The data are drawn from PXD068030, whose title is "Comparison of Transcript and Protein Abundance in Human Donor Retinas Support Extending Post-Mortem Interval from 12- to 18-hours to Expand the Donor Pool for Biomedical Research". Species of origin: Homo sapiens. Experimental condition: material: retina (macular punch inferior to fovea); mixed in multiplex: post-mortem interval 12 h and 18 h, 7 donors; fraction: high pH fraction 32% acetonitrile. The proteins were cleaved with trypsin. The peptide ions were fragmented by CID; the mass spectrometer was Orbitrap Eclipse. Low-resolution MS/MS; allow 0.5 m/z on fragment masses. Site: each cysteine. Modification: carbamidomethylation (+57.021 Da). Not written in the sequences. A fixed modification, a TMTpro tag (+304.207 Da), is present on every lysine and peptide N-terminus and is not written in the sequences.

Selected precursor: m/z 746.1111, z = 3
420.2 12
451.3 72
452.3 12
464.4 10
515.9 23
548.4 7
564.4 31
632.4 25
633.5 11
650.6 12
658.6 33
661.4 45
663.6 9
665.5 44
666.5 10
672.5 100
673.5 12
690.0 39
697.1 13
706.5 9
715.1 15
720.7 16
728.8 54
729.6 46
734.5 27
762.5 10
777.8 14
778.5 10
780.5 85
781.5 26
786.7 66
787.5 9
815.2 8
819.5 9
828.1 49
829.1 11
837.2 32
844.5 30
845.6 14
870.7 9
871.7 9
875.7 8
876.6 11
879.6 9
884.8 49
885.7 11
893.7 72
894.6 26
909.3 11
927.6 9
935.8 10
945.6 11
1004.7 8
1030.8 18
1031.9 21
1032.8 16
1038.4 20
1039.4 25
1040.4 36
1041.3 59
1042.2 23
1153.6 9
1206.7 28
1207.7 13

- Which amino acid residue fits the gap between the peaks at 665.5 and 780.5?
  The interval measures 115.0 and matches aspartate (D), residue mass 115.0.

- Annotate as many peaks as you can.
  y1 +K 451.3; y2 +I 564.4; y3 +T 665.5; y4 +D 780.5; y6 +HL 1030.8; y6 2+ 515.9; y9 2+ +TFN 697.1; y13 2+ 909.3; b1 +D 420.2; b3 +VL 632.4; b5 +LV 844.5; b6 +T 945.6; b8 +FN 1206.7; b9 2+ +H 672.5; b10 2+ +L 728.8; b11 2+ +D 786.7; b12 2+ +T 837.2; y4-H2O 762.5; y5-H2O 875.7; b6-H2O 927.6; b12-H2O 2+ 828.1; y5 or b13 2+ 893.7; y1 iso1 452.3; b3 iso1 633.5; y3 iso1 666.5; y4 iso1 781.5; b5 iso1 845.6; b8 iso1 1207.7

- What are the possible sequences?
  DVLLVTFNHLDTIK (prob. 0.99)

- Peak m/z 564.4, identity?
  m/z 564.4 is identified as y2, representing the last 2 residues (IK), charge 1+.

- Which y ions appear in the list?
  y1, y2, y3, y4, y6, y9 and y13.

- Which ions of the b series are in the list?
  b1, b3, b5, b6, b8, b9, b10, b11 and b12.